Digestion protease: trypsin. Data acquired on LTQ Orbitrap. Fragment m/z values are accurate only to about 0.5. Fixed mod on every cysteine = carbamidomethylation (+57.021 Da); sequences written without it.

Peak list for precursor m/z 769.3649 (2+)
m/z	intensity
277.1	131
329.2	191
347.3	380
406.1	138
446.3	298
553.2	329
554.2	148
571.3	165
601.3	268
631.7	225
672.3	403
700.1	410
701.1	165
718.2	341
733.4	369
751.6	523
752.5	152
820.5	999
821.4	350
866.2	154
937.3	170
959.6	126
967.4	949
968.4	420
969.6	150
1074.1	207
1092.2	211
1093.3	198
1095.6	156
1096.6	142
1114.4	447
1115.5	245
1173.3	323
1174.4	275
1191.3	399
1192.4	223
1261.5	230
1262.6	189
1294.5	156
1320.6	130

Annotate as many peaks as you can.
b_2 = 277.1; y_3-H2O = 329.2; y_3 = 347.3; b_3-H2O = 406.1; y_4 = 446.3; b_4-H2O = 553.2; b_4-H2O isotope = 554.2; b_4 = 571.3; y_11 2+ = 631.7; b_5-H2O = 700.1; b_5-H2O isotope = 701.1; b_5 = 718.2; y_7 = 733.4; y_8 = 820.5; y_8 isotope = 821.4; y_9 = 967.4; y_9 isotope = 968.4; b_9 = 1092.2; y_10 = 1114.4; y_10 isotope = 1115.5; b_10 = 1191.3; b_10 isotope = 1192.4; y_11 = 1261.5; y_11 isotope = 1262.6; b_11 = 1320.6

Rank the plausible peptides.
EFFFFSSEAVEAK
Estimated confidence: 99%

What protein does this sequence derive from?
Pleckstrin-domain containing protein (LEL_01145, A0A168KEV2, Akanthomyces lecanii), residues 92 to 104.

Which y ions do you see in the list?
y3, y4, y7, y8, y9, y10 and y11.

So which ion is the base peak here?
At m/z 820.5: y_8, corresponding to the last 8 residues (SSEAVEAK), charge 1+.